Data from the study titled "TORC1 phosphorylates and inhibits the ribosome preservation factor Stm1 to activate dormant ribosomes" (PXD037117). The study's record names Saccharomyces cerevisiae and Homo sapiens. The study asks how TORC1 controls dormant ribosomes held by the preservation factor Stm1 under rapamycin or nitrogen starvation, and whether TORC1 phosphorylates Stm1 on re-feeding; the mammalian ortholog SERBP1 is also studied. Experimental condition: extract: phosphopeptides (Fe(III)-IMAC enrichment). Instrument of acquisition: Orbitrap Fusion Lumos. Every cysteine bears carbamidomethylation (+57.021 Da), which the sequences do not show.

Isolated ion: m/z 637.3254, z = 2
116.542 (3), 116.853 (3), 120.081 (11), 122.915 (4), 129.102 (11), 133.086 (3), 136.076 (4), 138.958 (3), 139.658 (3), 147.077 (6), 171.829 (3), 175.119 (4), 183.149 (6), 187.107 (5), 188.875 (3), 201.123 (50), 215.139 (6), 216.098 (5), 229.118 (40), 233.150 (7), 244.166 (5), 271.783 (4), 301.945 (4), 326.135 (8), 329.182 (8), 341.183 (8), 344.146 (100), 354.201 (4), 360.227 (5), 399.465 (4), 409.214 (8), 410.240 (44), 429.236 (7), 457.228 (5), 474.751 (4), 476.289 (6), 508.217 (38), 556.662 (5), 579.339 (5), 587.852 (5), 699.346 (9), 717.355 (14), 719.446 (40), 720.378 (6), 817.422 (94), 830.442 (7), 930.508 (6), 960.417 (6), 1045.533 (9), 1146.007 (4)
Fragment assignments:
244.166: y2+
508.217: y4+
817.422: y7+
409.214: y7++
930.508: y8+
1045.533: y9+
229.118: b2+
344.146: b3+
457.228: b4+
129.102: y1-H2O+
410.240: y4-H3PO4+
719.446: y7-H3PO4+
360.227: y7-H3PO4++
326.135: b3-H2O+
201.123: a2+
429.236: a4+
Best candidate: DLDIPLVPS[Phospho]PK
How sure: very strong
Theoretical neutral mass: 1272.6367 Da
Matched intensity: 72%
Backbone bonds with an ion: 5 of 10